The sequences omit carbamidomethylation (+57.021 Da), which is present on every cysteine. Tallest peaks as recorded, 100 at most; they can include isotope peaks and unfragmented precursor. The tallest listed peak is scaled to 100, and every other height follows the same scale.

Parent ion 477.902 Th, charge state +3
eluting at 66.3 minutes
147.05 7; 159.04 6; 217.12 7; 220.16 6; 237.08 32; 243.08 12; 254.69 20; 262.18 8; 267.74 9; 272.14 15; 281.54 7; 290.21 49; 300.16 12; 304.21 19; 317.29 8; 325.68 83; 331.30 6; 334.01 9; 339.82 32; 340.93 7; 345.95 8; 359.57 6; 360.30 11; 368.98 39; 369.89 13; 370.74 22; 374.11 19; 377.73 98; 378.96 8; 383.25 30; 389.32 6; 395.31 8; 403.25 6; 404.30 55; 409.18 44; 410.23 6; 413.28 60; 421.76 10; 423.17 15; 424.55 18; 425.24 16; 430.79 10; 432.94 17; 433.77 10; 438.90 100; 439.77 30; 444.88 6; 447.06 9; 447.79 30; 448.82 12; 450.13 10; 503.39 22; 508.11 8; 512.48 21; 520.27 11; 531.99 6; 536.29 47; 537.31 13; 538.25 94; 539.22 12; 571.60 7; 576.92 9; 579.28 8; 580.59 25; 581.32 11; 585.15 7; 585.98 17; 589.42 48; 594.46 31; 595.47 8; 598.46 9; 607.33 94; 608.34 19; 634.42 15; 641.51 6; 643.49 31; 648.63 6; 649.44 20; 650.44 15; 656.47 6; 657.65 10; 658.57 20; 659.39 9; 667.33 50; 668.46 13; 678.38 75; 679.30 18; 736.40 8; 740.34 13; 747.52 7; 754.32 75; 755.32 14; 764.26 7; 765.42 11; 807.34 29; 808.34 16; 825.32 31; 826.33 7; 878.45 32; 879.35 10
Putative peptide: VHWLAASEEFDK (firm)
Matched intensity: 51%; Cleavages seen: 10 of 11; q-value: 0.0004; Source protein: DNA-directed RNA polymerase subunit beta (rpoB, Q5ZZS1); Position in protein: 587-598; Neutral mass: 1430.684 Da; Residues the ladder does not order: V1-H2
Fragment matches: 147.05 y1, 262.18 y2, 409.18 y3, 538.25 y4, 667.33 y5, 754.32 y6, 377.73 y6++, 825.32 y7, 413.28 y7++, 598.46 y10++, 237.08 b2, 423.17 b3, 536.29 b4, 607.33 b5, 304.21 b5++, 678.38 b6, 339.82 b6++, 765.42 b7, 383.25 b7++, 447.79 b8++, 512.48 b9++, 585.98 b10++, 643.49 b11++, 520.27 y4-H2O, 503.39 b9-H2O++, 576.92 b10-H2O++, 634.42 b11-H2O++, 395.31 a3, 159.04 immonium W, 410.23 y3 M+1, 537.31 b4 M+1, 539.22 y4 M+1, 608.34 b5 M+1, 668.46 y5 M+1, 679.30 b6 M+1, 755.32 y6 M+1, 826.33 y7 M+1

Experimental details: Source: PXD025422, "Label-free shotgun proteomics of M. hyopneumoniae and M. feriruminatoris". The study covers Mesomycoplasma hyopneumoniae 232 and Mycoplasma feriruminatoris. Proteins were subjected to digestion with trypsin. The measurements used LTQ Orbitrap Velos as the mass spectrometer and CID for fragmentation. Fragment m/z values are accurate only to about 0.5.